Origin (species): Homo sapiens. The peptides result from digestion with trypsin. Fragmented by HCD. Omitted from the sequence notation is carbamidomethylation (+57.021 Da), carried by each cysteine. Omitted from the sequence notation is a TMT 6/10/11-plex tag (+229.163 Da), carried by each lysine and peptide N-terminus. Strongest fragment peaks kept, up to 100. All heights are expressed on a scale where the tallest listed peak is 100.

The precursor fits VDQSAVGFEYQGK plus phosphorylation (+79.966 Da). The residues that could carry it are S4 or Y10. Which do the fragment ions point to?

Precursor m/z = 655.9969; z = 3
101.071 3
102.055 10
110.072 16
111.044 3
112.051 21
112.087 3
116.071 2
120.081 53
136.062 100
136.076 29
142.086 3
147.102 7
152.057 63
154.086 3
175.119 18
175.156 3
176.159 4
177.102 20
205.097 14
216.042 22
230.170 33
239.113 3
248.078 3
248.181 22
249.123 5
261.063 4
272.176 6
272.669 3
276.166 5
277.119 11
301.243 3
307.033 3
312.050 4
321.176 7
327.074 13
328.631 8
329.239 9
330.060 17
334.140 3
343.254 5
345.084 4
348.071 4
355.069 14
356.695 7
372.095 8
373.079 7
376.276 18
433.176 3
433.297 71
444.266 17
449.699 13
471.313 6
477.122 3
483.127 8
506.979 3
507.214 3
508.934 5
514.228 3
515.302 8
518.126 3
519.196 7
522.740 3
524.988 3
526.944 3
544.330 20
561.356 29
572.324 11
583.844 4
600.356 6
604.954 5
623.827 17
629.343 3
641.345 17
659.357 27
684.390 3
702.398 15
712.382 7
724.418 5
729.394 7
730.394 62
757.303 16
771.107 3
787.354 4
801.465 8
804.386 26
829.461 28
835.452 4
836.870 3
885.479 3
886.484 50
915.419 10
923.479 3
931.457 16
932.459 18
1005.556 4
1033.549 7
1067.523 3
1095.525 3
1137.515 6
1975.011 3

The modified residue is Y10: VDQSAVGFEY[Phospho]QGK. The observation of b5 at 730.394, b6 at 829.461 and b7 at 886.484 is consistent with Y10 and inconsistent with S4.

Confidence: 0.99
Assignments:
y1 376.276
y2 433.297
y3 561.356
y4 804.386
y7 1137.515
b1 329.239
b2 444.266
b3 572.324
b4 659.357
b5 730.394
b6 829.461
b7 886.484
b8 1033.549
y3-17^2 272.669
y4-17 787.354
y5-18 915.419
b4-18 641.345
b5-18 712.382
a1 301.243
a3 544.330
a5 702.398
a6 801.465
a8 1005.556
int. GF-28 177.102
int. GF 205.097
int. FE-28 249.123
int. FE 277.119
int. GFE 334.140
int. EY[Phospho]-28 345.084
int. EY[Phospho]-18 355.069
int. Y[Phospho]Q 372.095
int. EY[Phospho] 373.079
imm(Q) 101.071
imm(E) 102.055
imm(F) 120.081
imm(Y) 136.076
imm(Y(ph)) 216.042
whole tag 230.170